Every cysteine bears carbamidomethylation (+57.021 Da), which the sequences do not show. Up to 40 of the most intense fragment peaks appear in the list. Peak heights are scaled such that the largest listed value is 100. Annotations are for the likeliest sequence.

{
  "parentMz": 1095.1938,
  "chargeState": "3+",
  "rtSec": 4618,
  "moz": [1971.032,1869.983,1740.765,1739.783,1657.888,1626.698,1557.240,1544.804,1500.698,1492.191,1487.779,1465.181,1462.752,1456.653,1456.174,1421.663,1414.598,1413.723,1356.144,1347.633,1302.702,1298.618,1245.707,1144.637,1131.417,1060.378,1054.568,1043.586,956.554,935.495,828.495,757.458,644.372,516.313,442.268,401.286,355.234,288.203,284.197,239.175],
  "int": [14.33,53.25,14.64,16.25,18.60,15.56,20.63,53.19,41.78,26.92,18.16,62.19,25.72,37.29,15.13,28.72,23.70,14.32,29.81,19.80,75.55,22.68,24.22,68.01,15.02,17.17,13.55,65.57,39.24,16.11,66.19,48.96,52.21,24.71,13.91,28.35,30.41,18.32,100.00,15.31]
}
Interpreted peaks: b3 (284.197); y2 (288.203); b4 (355.234); y3 (401.286); b5 (442.268); y4 (516.313); y5 (644.372); y6 (757.458); y7 (828.495); y18 2+ (935.495); y8 (956.554); y9 (1043.586); y10 (1144.637); y24 2+ (1298.618); y12 (1302.702); y25-NH3 2+ (1347.633); y25 2+ (1356.144); y13-NH3 (1413.723); b13 (1414.598); y26 2+ (1421.663); y27-H2O 2+ (1456.174); y27-NH3 2+ (1456.653); y27 2+ (1465.181); y14 (1487.779); y28-NH3 2+ (1492.191); y28 2+ (1500.698); y15 (1544.804); y29 2+ (1557.240); b15 (1626.698); y16 (1657.888); b16 (1739.783); y18 (1869.983); y19 (1971.032)
Sequence: AVLASMDNENMHTPDIGGQGTTSQAIQDIIR, probability 99%
Elemental formula: C135H223N41O50S2
Calculated mass: 3282.5609 Da
Mass error: -0.4 ppm
Matched intensity: 90%
Cleavages seen: 21 of 30
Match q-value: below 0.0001
From protein: Isocitrate dehydrogenase [NAD] subunit gamma 1, mitochondrial (Idh3g, P70404)
Location: 351-381
Measured neutral mass: 3282.560 Da

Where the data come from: The origin of the sample is Mus musculus. Sample details: strain: C57BL/6; material: jejunum enterocytes. Digested with trypsin. Fragmentation by HCD.